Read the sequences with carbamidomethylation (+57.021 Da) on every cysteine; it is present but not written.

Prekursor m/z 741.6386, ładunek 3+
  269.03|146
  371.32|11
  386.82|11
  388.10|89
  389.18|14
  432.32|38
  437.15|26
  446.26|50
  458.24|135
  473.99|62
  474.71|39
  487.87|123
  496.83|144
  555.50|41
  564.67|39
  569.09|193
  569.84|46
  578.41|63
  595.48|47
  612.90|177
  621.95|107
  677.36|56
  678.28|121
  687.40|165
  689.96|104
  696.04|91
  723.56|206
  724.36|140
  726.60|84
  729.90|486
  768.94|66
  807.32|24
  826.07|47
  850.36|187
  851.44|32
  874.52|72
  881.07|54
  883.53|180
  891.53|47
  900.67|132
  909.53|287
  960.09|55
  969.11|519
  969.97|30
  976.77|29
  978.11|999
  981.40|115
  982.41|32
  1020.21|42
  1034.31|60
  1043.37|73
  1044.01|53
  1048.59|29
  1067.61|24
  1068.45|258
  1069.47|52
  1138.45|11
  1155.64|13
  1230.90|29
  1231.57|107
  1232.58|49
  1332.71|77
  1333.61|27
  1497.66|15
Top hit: HMHGFGSHTYSMYNDSGER[Label:13C(6)15N(4)]
ID confidence: 0.99
Modifications: a heavy SILAC label on R19
Mass error: +0.3 ppm
Backbone bonds with an ion: 13 of 18
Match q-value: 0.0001
Precursor neutral mass: 2221.894 Da
Order not shown by the fragments: G6-H8, S16-R19
Annotation: {"y4": 458.24, "y7": 850.36, "y8": 981.40, "y9": 1068.45, "y10": 1231.57, "y14++": 807.32, "y15++": 881.07, "y16++": 909.53, "y17++": 978.11, "y18++": 1043.37, "y18+++": 696.04, "b2": 269.03, "b8": 891.53, "b9++": 496.83, "b10++": 578.41, "b11++": 621.95, "b13++": 768.94, "b14++": 826.07, "b15++": 883.53, "y17-H2O++": 969.11, "b3-H2O": 388.10, "b9-H2O++": 487.87, "b11-H2O++": 612.90, "b12-H2O++": 678.28, "b12++ or y6": 687.40, "b3-H2O 13C": 389.18, "y7 13C": 851.44, "y8 13C": 982.41, "y9 13C": 1069.47, "y10 13C": 1232.58}

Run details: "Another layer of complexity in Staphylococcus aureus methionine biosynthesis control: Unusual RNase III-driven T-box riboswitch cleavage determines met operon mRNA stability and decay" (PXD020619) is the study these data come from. The sample was prepared from Staphylococcus aureus subsp. aureus str. Newman. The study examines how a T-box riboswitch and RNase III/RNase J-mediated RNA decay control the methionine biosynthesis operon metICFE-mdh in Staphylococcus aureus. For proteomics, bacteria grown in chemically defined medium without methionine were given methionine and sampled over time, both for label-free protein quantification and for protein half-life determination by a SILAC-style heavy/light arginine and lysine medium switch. Sample conditions: strain: Newman; material: cells; medium: chemically defined medium without methionine; treatment: methionine addition after methionine deprivation; dose: 10 mM methionine. Proteins were digested with trypsin. Fragment tolerance: 0.5 m/z.